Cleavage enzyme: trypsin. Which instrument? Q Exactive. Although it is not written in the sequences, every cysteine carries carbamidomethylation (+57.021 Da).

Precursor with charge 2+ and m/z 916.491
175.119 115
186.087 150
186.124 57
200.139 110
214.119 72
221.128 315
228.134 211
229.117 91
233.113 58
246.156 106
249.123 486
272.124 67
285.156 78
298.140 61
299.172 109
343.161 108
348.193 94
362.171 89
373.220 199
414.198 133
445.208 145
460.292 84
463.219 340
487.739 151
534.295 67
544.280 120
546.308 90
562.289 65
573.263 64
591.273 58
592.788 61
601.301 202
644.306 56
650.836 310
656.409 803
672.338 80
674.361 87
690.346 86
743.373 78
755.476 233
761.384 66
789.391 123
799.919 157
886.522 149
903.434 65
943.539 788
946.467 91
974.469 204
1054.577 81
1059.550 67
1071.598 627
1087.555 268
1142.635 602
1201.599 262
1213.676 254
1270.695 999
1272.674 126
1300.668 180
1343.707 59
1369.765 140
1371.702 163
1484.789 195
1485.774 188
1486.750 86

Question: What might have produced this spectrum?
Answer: TFVDVGAAQGMVPVTIAR
Reliability: 99%
Competing matches: none found

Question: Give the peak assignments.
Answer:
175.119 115 y1+
186.087 150 internal QG
186.124 57 ?
200.139 110 ?
214.119 72 ?
221.128 315 a2+
228.134 211 internal VGA
229.117 91 ?
233.113 58 ?
246.156 106 y2+
249.123 486 b2+
272.124 67 internal DVG
285.156 78 ?
298.140 61 ?
299.172 109 internal VGAA
343.161 108 internal DVGA
348.193 94 b3+
362.171 89 internal FVD
373.220 199 ?
414.198 133 ?
445.208 145 b4-H2O+
460.292 84 y4+
463.219 340 b4+
487.739 151 ?
534.295 67 a5+
544.280 120 b5-H2O+
546.308 90 ?
562.289 65 b5+
573.263 64 ?
591.273 58 ?
592.788 61 ?
601.301 202 b6-H2O+
644.306 56 ?
650.836 310 ?
656.409 803 y6+
672.338 80 b7-H2O+
674.361 87 ?
690.346 86 b7+
743.373 78 b8-H2O+
755.476 233 y7+
761.384 66 b8+
789.391 123 ?
799.919 157 ?
886.522 149 y8+
903.434 65 ?
943.539 788 y9+
946.467 91 b10+
974.469 204 ?
1054.577 81 y10-NH3+
1059.550 67 ?
1071.598 627 y10+
1087.555 268 ?
1142.635 602 y11+
1201.599 262 ?
1213.676 254 y12+
1270.695 999 y13+
1272.674 126 ?
1300.668 180 ?
1343.707 59 ?
1369.765 140 y14+
1371.702 163 ?
1484.789 195 y15+
1485.774 188 ?
1486.750 86 ?

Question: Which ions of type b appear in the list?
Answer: b2, b3, b4, b5, b7, b8 and b10.